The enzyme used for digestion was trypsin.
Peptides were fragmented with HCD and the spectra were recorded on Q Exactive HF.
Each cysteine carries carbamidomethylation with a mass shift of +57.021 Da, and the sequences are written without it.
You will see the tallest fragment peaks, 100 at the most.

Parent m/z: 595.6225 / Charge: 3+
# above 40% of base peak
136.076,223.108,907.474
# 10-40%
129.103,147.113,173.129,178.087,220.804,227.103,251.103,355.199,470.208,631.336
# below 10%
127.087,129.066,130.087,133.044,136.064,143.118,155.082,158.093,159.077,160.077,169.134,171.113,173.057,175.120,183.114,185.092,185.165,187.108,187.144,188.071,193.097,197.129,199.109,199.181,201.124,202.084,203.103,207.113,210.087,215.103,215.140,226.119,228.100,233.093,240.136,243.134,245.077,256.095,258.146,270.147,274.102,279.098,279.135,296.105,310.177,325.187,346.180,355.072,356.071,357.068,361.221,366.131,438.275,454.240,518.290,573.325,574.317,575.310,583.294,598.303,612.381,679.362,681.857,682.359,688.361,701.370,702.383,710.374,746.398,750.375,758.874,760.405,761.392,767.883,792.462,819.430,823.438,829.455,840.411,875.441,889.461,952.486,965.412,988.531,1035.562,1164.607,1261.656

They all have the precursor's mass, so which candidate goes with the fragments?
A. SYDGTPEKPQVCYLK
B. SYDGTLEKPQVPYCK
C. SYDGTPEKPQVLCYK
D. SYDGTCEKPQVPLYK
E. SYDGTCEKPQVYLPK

C, SYDGTPEKPQVLCYK. Match counts for b and y ions: 15 for A, 9 for B, 17 for C, 9 for D and 8 for E.

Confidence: almost certain
Peak annotations: y1 (147.113); y2 (310.177); y3 (470.208); y4 (583.294); y5 (682.359); y7 (907.474); y7^2 (454.240); y8 (1035.562); y8^2 (518.290); y9 (1164.607); y10 (1261.656); y10^2 (631.336); y11^2 (681.857); y12^2 (710.374); y13^2 (767.883); b2 (251.103); b3 (366.131); y1-18 (129.103); y1-17 (130.087); y12-18^2 (701.370); y13-18^2 (758.874); y14-18^2 (840.411); b2-18 (233.093); a2 (223.108); int GT (159.077); int TP-28 (171.113); int DG (173.057); int TP (199.109); int PQ (226.119); int PE (227.103); int EK-18 (240.136); int DGT-18 (256.095); int EK (258.146); int DGT (274.102); int YD (279.098); int PQV (325.187); int PEK (355.199); int PQVL (438.275); int PQVLC (598.303); Imm-C(cam) (133.044); Imm-Y (136.076)